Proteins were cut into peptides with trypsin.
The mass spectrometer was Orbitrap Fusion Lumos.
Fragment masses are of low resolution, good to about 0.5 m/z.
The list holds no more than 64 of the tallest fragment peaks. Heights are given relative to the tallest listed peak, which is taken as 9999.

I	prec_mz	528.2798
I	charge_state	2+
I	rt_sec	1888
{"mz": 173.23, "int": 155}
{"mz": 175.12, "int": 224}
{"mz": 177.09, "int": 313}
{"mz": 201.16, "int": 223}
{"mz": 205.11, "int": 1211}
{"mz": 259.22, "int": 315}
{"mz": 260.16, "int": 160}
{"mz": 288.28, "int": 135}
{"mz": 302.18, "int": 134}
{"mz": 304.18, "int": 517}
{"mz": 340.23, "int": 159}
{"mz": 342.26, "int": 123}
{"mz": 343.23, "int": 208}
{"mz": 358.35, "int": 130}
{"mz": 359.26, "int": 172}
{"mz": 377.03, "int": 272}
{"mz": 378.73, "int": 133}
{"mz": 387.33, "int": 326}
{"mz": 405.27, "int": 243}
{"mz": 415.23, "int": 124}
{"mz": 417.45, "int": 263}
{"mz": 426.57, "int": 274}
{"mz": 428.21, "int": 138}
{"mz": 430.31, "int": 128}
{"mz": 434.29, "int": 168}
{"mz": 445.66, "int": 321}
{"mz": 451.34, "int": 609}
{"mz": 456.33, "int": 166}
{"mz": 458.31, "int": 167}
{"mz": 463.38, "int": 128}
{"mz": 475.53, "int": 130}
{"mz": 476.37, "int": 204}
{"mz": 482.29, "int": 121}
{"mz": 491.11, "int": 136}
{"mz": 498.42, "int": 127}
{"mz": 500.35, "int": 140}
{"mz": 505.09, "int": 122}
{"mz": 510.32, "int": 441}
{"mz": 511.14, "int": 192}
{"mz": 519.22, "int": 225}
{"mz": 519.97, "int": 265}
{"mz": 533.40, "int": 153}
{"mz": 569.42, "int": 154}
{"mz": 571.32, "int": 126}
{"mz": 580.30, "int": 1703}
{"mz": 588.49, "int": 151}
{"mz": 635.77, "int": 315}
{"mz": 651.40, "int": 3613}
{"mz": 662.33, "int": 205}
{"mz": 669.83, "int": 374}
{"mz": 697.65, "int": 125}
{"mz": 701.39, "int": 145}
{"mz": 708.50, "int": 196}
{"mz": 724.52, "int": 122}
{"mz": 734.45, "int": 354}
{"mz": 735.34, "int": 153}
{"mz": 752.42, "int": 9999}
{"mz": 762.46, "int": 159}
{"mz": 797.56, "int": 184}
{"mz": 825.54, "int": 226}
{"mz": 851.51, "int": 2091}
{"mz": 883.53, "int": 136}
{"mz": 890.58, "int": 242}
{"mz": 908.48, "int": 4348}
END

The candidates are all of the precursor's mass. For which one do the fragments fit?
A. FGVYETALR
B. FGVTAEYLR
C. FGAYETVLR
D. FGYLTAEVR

B - FGVTAEYLR.

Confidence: 0.99
Annotated peaks: y6 = 752.42 | y8 = 908.48 | y5 = 651.40 | y7 = 851.51 | y4 = 580.30 | b2 = 205.11 | y3 = 451.34 | b3 = 304.18 | y6-H2O = 734.45 | b4-H2O = 387.33 | a2 = 177.09 | b4 = 405.27 | y8-H2O = 890.58 | y1 = 175.12 | b5 = 476.37